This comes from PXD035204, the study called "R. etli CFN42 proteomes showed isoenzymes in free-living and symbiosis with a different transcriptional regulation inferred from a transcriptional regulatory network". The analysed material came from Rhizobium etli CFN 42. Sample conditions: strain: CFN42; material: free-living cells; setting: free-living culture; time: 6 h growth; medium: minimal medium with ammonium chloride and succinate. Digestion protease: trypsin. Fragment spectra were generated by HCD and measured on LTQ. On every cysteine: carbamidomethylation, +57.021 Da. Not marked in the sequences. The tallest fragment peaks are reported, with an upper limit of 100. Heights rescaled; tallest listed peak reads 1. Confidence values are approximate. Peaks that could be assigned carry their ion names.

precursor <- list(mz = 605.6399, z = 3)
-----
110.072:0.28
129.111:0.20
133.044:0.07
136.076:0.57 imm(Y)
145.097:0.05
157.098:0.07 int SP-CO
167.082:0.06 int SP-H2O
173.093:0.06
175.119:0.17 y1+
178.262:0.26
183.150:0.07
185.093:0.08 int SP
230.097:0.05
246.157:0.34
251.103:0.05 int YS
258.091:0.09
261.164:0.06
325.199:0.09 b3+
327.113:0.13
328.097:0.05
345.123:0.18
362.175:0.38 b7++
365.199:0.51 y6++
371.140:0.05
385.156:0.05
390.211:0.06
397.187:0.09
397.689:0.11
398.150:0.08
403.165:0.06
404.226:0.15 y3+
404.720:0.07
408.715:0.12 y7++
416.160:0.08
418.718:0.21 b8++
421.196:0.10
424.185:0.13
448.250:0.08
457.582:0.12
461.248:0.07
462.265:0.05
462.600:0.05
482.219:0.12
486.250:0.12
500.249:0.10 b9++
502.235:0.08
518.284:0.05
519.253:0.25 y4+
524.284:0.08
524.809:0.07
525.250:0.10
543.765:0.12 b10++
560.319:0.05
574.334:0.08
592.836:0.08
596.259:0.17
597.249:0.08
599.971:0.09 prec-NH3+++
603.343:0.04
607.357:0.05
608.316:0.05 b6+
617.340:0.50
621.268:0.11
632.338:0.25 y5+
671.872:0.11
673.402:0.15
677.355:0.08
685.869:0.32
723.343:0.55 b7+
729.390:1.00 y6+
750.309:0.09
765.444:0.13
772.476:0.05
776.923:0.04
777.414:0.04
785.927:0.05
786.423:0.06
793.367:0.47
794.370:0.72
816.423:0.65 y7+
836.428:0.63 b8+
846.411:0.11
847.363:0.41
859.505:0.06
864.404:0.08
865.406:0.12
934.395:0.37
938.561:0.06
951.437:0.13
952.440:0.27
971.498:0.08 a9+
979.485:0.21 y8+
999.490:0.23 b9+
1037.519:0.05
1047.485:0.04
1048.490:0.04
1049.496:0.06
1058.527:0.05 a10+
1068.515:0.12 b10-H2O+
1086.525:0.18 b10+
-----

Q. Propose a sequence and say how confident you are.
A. PARPGEDLYSPLDQTR (near certain, 99%)